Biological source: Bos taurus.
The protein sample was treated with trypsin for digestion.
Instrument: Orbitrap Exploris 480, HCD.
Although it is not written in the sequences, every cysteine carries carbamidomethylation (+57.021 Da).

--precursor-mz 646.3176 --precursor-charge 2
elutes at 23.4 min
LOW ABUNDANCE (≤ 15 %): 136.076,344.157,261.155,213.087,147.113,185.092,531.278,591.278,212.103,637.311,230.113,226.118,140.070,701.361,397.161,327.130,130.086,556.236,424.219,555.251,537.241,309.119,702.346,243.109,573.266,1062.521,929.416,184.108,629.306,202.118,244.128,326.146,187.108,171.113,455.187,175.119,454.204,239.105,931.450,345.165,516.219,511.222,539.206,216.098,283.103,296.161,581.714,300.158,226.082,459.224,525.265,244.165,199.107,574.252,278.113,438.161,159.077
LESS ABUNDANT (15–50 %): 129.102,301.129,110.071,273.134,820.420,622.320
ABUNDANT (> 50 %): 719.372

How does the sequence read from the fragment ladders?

Precursor (2+) at m/z 646.3176: neutral mass 1290.621 Da.

y series, read from the C-terminus, starting from water plus a proton (19.018):
y1 147.113: +128.095 = K
y2 261.155: +114.042 = N
y3 424.219: +163.064 = Y
y4 525.265: +101.046 = T
y5 622.320: +97.055 = P
y6 719.372: +97.052 = P
y7 820.420: +101.048 = T
y9 1062.521: +242.101 = tentatively N + Q, order unknown
Step from the last y ion to MH+: 229.11 = tentatively Q + T, order unknown

The b series goes from the N-terminus, and its starting value is a proton (1.007):
b2 230.113: +229.106 = tentatively Q + T, order unknown
b3 344.157: +114.044 = N
b5 573.266: +229.109 = tentatively Q + T, order unknown

Between the cleavages of b 344.157 and y 820.420, by the precursor mass: 128.06 = Q

Partial sequence: (229.106 Da)NQTPPTYNK.

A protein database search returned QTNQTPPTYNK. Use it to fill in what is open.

Gap 229.106 -> QT (229.106)
Total: 1290.620 Da calculated, 1290.621 Da from the precursor.

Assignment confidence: very strong, 99%
Ion assignments:
y1+: 147.113
y2+: 261.155
y3+: 424.219
y4+: 525.265
y5+: 622.320
y6+: 719.372
y7+: 820.420
y9+: 1062.521
b2+: 230.113
b3+: 344.157
b5+: 573.266
y1-H2O+: 129.102
y1-NH3+: 130.086
y2-NH3+: 244.128
y6-H2O+: 701.361
y6-NH3+: 702.346
y8-NH3+: 931.450
b2-H2O+: 212.103
b2-NH3+: 213.087
b3-H2O+: 326.146
b3-NH3+: 327.130
b4-H2O+: 454.204
b4-NH3+: 455.187
b5-H2O+: 555.251
b5-NH3+: 556.236
a2+: 202.118
p-H2O++: 637.311
TP-CO internal: 171.113
TP internal: 199.107
TN internal: 216.098
NQ internal: 243.109
YN internal: 278.113
TPP internal: 296.161
PPTY internal: 459.224
immonium Y: 136.076